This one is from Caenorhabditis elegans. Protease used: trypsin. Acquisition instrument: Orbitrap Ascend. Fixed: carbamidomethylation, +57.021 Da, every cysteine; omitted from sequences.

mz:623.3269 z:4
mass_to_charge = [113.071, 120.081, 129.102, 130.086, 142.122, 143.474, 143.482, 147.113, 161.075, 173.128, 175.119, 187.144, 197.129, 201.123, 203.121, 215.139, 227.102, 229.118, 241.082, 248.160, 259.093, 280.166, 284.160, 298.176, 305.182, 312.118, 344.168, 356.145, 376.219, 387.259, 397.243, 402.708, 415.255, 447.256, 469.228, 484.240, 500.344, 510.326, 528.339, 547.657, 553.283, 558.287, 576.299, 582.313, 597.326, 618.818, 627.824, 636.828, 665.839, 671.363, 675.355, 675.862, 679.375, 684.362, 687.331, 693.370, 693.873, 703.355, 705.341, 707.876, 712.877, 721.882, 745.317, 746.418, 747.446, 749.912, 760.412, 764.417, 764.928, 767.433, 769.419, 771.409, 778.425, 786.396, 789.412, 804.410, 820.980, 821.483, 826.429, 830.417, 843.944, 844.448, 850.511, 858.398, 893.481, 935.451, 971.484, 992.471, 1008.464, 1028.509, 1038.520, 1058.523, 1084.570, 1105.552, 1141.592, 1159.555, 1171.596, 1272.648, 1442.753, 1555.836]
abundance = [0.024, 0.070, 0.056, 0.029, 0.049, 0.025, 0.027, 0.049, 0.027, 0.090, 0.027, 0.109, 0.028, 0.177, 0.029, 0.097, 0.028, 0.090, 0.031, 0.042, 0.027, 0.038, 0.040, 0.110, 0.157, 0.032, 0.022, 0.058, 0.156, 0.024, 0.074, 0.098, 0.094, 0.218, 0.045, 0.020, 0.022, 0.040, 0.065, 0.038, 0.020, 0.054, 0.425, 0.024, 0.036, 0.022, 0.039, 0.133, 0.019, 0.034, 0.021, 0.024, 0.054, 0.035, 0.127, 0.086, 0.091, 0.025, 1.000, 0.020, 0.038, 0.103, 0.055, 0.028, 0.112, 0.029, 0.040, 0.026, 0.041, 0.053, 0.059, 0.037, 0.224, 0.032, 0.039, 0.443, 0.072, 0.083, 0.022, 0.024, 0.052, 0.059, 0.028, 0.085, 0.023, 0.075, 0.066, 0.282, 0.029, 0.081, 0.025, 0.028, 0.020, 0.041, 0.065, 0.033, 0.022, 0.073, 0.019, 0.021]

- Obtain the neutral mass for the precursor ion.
  2489.278 Da, i.e. (m/z − 1.00728) × 4.

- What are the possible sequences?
  ITTVLNM(ox)KPEEILGMVEEAAGTK (99%)

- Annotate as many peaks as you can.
  y1 +K (147.113), y2 +T (248.160), y3 +G (305.182), y4 +A (376.219), y5 +A (447.256), y6 +E (576.299), y7 +E (705.341), y8 +V (804.410), y8^2 (402.708), y9 +M (935.451), y10 +G (992.471), y11 +L (1105.552), y11^2 (553.283), y19^2 (1038.520), b2 +IT (215.139), b4 +TV (415.255), b5 +L (528.339), b7 +NM(ox) (789.412), b11 (1272.648), b11^2 (636.828), b12^2 +I (693.370), b13^2 +L (749.912), b14 +G (1555.836), b14^2 (778.425), b15^2 +M (843.944), b16^2 +V (893.481), y1-H2O (129.102), y1-NH3 (130.086), y6-H2O (558.287), y7-H2O (687.331), y7-H2O^2 (344.168), y8-H2O (786.396), b2-H2O (197.129), b3-H2O (298.176), b4-H2O (397.243), b5-H2O (510.326), b7-H2O (771.409), b11-H2O^2 (627.824), b12-H2O^2 (684.362), b14-H2O^2 (769.419), a2 (187.144), a4 (387.259), a5 (500.344), parent-H2O^4 (618.818), internal TV-CO (173.128), internal TV (201.123), internal PE (227.102), internal VE (229.118), internal EE-H2O (241.082), internal EE (259.093), internal PEE (356.145), internal PEEI (469.228), internal KPEE (484.240), internal PEEIL (582.313), b12^2 M+1 (693.873), b15^2 M+1 (844.448)